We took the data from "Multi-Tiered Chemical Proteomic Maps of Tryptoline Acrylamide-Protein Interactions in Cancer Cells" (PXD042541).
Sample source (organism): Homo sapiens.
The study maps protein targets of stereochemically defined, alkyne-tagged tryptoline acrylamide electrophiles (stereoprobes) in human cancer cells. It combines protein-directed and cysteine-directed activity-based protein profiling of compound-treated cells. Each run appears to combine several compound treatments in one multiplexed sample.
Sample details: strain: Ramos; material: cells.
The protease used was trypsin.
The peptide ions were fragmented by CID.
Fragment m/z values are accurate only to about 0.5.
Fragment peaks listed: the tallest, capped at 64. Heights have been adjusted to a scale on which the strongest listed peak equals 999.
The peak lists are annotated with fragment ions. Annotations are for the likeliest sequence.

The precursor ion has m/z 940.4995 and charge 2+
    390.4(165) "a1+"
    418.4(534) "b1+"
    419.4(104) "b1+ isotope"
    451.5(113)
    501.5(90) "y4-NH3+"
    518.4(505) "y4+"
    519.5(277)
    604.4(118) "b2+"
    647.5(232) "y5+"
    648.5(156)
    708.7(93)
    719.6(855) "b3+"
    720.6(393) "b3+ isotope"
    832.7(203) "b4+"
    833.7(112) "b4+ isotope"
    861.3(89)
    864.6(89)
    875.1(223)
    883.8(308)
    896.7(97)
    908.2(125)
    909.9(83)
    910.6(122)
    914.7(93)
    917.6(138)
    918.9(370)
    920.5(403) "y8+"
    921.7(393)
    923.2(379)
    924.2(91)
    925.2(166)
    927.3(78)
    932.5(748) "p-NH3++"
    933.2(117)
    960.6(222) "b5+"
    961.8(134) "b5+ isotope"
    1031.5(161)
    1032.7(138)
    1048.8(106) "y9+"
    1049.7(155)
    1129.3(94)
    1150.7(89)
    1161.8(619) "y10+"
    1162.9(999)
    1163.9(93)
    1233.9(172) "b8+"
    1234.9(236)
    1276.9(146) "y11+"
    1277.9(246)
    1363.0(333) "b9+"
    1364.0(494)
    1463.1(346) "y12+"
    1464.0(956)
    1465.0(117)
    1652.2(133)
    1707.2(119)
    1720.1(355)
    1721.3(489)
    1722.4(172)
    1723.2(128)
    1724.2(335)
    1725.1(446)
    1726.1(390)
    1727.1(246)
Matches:
1. [TMTpro]-IWDLQGSEEPVFR (secure, 99%)
Modified residues: a TMTpro tag on the N-terminus; Formula: C80[13C]7H131N19[15N]2O25; Calculated mass: 1878.9801 Da; Mass error: +2.3 ppm; Share of listed intensity explained: 39%; Backbone bonds with an ion: 7 of 12; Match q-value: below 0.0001; Protein match: WD repeat-containing protein 74 (WDR74, Q6RFH5); Organism: Homo sapiens; Neutral mass: 1878.984 Da; Stretches of unproven order: G6-E8, P10-R13